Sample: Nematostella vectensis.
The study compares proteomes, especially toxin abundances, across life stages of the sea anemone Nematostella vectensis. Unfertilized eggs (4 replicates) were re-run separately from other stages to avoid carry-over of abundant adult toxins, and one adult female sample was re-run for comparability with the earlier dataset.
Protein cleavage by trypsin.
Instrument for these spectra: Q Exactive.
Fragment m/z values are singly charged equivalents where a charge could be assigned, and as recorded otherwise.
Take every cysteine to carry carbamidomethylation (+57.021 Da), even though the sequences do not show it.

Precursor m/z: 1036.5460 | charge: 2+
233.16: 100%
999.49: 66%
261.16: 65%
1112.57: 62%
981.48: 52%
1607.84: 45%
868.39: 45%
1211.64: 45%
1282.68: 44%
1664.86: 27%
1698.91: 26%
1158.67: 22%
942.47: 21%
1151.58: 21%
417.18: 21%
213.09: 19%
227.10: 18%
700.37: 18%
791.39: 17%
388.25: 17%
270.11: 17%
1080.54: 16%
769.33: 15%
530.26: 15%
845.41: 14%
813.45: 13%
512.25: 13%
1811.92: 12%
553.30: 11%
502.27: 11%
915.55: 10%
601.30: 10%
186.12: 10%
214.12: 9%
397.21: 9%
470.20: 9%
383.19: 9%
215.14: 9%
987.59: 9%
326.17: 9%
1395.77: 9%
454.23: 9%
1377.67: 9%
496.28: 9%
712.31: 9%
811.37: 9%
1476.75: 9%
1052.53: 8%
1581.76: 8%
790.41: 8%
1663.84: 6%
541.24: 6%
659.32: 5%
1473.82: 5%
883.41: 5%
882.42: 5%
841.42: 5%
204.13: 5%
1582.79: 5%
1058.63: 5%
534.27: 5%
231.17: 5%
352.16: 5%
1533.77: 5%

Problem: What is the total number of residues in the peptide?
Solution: Residues: 19.

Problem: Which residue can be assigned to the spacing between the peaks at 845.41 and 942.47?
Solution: Taking the difference yields 97.06, in agreement with proline (P), residue mass 97.05.

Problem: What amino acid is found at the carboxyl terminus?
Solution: That is leucine or isoleucine (L/I).

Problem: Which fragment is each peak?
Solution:
- 231.17: y_2 +VL
- 845.41: y_7
- 942.47: y_8 +P
- 999.49: y_9 +G
- 1112.57: y_10 +L
- 1211.64: y_11 +V
- 1282.68: y_12 +A
- 1395.77: y_13 +L
- 1607.84: y_15 +PD
- 1664.86: y_16 +G
- 1811.92: y_17 +F
- 261.16: b_2 +FI
- 790.41: b_7
- 981.48: y_9-H2O
- 659.32: b_6-H2O
- 233.16: a_2
- 186.12: int NV-CO
- 213.09: int PD
- 214.12: int NV
- 270.11: int GPD
- 326.17: int PDL
- 383.19: int GPDL
- 397.21: int PDLA
- 417.18: int FGPD
- 496.28: int PDLAV
- 712.31: int PHESFN

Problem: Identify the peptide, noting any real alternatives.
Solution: FIFGPDLAVLGPHESFNVL (secure)

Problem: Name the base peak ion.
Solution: The peak at m/z 233.16 comes from a_2, that is, the first 2 residues (FI), charge 1+, minus CO.

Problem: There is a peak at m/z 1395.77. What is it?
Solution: m/z 1395.77, ion y_13, the last 13 residues (LAVLGPHESFNVL), charge 1+.